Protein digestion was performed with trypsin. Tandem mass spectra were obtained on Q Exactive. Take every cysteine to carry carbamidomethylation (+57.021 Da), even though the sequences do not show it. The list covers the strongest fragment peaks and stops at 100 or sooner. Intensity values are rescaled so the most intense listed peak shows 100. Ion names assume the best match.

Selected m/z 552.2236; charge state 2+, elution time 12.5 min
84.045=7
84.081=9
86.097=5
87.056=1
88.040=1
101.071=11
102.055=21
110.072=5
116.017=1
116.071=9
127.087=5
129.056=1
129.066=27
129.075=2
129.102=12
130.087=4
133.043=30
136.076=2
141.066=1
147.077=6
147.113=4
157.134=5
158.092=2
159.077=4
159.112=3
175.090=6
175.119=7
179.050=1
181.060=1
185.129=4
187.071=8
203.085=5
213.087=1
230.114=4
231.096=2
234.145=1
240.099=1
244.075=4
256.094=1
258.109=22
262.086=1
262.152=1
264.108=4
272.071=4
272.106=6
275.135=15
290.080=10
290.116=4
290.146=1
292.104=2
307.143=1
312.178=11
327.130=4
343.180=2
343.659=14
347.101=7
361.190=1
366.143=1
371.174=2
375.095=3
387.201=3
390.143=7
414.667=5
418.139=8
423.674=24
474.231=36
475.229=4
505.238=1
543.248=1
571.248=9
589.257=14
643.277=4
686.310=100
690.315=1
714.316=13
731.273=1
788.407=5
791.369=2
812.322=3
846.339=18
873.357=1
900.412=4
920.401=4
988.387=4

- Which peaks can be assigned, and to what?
  116.071: y1 +P, 231.096: y2 +D, 387.201: y3 +R, 474.231: y4 +S, 589.257: y5 +D, 686.310: y6 +P, 343.659: y6++, 846.339: y7 +C, 423.674: y7++, 129.066: b2 +AG, 258.109: b3 +E, 418.139: b4 +C, 873.357: b8, 988.387: b9 +D, 213.087: y2-H2O, 571.248: y5-H2O, 414.667: y7-H2O++, 240.099: b3-H2O, 101.071: a2, 230.114: a3, 390.143: a4, 159.077: int. GE-CO, 187.071: int. GE, 262.086: int. EC-CO, 272.071: int. EC-H2O, 290.080: int. EC, 347.101: int. GEC, 84.045: Imm-E-H2O, 88.040: Imm-D, 102.055: Imm-E, 133.043: Imm-C(cam)

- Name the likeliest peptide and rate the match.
  AGECPDSRDP
Posterior probability: 99%

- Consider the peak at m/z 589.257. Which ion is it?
  At m/z 589.257 the ion is y5, which denotes the last 5 residues (DSRDP), charge 1+.

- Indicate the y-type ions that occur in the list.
  y1, y2, y3, y4, y5, y6 and y7.

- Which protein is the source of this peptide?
  Uncharacterized protein (F7D13_04345, A0ABX6EER8, Methylocystis rosea), residues 249 to 258; number of other genes with the same peptide: 1.

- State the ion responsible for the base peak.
  The m/z 686.310 peak is y6, meaning the last 6 residues (PDSRDP), charge 1+.